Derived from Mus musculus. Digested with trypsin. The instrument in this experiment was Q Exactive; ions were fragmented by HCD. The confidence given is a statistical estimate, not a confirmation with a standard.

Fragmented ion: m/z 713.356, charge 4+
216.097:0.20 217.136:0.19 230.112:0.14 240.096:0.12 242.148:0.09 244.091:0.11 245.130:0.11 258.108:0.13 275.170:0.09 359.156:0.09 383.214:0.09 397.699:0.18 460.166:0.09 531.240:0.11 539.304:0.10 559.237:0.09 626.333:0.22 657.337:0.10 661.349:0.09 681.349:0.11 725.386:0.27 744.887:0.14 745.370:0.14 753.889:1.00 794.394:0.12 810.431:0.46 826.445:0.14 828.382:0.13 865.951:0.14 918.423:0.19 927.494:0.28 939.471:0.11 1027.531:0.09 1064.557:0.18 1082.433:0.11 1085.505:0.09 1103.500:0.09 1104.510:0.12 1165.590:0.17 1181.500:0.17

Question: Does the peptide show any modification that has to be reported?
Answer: Yes. To report: formylation on K16.

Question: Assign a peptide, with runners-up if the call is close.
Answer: SVTNEDVTQEQLGGAK[+27.9949]THTTVSGVAHR
Probability: 0.90

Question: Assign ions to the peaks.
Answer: y(3) (383.214), y(5) (539.304), y(6) (626.333), y(8) (826.445), y(9) (927.494), y(10) (1064.557), y(11) (1165.590), y(12)^2 (661.349), y(14)^2 (725.386), y(15)^2 (753.889), y(16)^2 (810.431), b(5) (531.240), b(10) (1103.500), y(15)-H2O^2 (744.887), y(15)-NH3^2 (745.370), y(17)-NH3^2 (865.951), b(8)-H2O (828.382), b(21)-NH3^2 (1104.510), TN internal (216.097), TQ internal (230.112), QE-H2O internal (240.096), QL internal (242.148), NE internal (244.091), QE internal (258.108), TQE internal (359.156), TNED internal (460.166)